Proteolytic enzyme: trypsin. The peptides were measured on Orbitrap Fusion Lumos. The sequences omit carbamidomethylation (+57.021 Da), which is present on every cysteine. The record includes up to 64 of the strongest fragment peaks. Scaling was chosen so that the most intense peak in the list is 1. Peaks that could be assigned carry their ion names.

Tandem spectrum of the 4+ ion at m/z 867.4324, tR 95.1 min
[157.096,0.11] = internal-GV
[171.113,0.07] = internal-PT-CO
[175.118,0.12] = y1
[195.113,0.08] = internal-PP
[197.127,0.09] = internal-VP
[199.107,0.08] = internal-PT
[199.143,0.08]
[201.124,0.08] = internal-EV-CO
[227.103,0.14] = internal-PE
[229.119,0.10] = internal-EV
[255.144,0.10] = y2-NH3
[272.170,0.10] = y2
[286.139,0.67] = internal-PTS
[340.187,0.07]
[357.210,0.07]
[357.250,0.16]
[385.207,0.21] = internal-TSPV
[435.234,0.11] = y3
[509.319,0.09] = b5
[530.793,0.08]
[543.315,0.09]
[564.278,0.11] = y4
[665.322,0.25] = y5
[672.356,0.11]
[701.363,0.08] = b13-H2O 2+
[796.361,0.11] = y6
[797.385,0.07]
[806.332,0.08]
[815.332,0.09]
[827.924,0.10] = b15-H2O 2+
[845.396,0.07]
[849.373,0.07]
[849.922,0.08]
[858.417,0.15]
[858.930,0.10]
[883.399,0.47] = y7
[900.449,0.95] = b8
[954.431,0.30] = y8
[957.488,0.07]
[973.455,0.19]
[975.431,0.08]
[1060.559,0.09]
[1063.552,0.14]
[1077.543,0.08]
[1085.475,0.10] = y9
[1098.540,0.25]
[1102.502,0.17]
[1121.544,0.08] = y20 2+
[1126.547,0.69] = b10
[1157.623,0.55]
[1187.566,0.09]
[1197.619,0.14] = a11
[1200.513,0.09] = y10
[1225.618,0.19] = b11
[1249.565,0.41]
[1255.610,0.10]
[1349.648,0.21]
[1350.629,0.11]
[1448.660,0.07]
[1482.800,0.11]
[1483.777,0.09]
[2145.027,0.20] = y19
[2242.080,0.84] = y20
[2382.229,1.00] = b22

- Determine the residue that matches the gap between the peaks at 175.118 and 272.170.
  A residue mass of 97.053, that of proline (P), matches the observed gap of 97.052.

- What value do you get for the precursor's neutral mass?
  In daltons, 3465.700, from (m/z − 1.00728) × 4.

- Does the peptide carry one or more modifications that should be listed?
  No, there is none to report.

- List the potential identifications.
  RGVPVFEDPEVPPPRPTSPVLDMASMTEYPR - very high

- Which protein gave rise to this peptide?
  Uncharacterized protein (g.37811, A0A1B6FG72, Cuerna arida), residues 256 to 286 (other genes whose proteins hold it: 1).

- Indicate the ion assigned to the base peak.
  The peak at m/z 2382.229 is assigned to b22, which represents the first 22 residues (RGVPVFEDPEVPPPRPTSPVLD), charge 1+.

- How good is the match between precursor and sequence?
  The computed m/z is 867.4338; the error is therefore -1.6 ppm.